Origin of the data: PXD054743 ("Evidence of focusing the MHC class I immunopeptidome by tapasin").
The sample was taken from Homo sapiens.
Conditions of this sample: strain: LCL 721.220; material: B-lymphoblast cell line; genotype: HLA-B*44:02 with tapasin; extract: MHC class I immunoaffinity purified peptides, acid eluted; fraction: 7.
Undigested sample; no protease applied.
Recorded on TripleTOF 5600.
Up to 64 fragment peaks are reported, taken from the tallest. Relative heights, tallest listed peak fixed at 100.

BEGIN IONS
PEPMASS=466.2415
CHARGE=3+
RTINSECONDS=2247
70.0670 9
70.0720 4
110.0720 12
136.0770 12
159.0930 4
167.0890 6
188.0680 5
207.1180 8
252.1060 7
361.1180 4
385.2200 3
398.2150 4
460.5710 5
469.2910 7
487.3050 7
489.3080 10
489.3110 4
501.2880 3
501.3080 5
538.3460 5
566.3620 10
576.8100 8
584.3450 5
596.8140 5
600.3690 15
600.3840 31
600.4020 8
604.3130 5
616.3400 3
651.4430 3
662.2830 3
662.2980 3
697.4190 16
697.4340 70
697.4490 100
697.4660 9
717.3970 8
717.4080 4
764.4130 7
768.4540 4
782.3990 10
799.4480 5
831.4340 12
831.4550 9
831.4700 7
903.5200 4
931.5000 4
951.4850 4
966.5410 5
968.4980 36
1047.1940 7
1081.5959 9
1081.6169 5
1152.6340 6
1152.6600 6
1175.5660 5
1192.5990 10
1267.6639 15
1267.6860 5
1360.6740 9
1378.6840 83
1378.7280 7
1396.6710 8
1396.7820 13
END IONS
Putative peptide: EDALHNLDRKW (confidence 0.99)
PTMs: none
Formula: C61H93N19O19
Theoretical neutral mass: 1395.6895 Da
Precursor error: +9.4 ppm
Matched intensity: 19%
Bond coverage: 8 of 10
Protein: Serine/arginine-rich splicing factor 10 (SRSF10, O75494)
Organism: Homo sapiens
Neutral mass: 1395.703 Da
Annotation: 110.0720 is immonium H; 159.0930 is immonium W; 460.5710 is p-NH3(3+); 576.8100 is y9(2+); 596.8140 is b10(2+); 604.3130 is y4; 662.2830 is b6-H2O; 717.4080 is y5; 831.4550 is y6; 951.4850 is y7-NH3; 968.4980 is y7; 1081.5959 is y8; 1152.6340 is y9; 1175.5660 is b10-NH3; 1192.5990 is b10; 1267.6639 is y10